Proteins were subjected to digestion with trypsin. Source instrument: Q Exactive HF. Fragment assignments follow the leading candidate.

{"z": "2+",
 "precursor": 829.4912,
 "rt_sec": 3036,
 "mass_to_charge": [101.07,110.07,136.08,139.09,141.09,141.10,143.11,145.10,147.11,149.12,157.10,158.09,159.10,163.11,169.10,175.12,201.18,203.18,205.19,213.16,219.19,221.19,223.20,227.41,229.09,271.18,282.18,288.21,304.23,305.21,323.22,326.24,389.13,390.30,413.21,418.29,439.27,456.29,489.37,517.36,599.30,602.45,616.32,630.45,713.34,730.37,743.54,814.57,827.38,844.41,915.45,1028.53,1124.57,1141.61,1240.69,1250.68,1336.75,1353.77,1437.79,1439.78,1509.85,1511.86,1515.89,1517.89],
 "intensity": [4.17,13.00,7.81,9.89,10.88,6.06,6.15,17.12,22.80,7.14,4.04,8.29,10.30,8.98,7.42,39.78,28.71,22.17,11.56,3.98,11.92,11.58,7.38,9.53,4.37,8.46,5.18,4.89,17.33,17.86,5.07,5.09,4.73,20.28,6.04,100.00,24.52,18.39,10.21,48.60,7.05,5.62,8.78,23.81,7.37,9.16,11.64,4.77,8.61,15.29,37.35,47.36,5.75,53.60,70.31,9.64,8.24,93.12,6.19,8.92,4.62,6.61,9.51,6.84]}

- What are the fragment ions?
  175.12 = y1 +R | 288.21 = y2 +L | 456.29 = y4 +PA | 616.32 = y5 +C[+57.0215] | 730.37 = y6 +N | 844.41 = y7 +N | 915.45 = y8 +A | 1028.53 = y9 +L | 1141.61 = y10 +I | 1240.69 = y11 +V | 418.29 = b1 +[+304.2054]-L | 517.36 = b2 +V | 630.45 = b3 +I | 743.54 = b4 +L | 814.57 = b5 +A | 158.09 = y1-NH3 | 271.18 = y2-NH3 | 439.27 = y4-NH3 | 599.30 = y5-NH3 | 713.34 = y6-NH3 | 827.38 = y7-NH3 | 1353.77 = b10-NH3 | 390.30 = a1 | 489.37 = a2 | 602.45 = a3 | 169.10 = int(PA) | 213.16 = int(VI) | 229.09 = int(NN) | 282.18 = int(PAL) | 326.24 = int(VIL) | 389.13 = int(NNC[+57.0215]) | 413.21 = int(LANN)

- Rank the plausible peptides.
  1) [+304.2054]-LVILANNC[+57.0215]PALR [very high]

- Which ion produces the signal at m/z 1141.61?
  The peak at m/z 1141.61 is y10: the last 10 residues (ILANNCPALR), charge 1+.

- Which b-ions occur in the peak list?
  b1, b2, b3, b4 and b5.

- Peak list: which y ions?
  y1, y2, y4, y5, y6, y7, y8, y9, y10 and y11.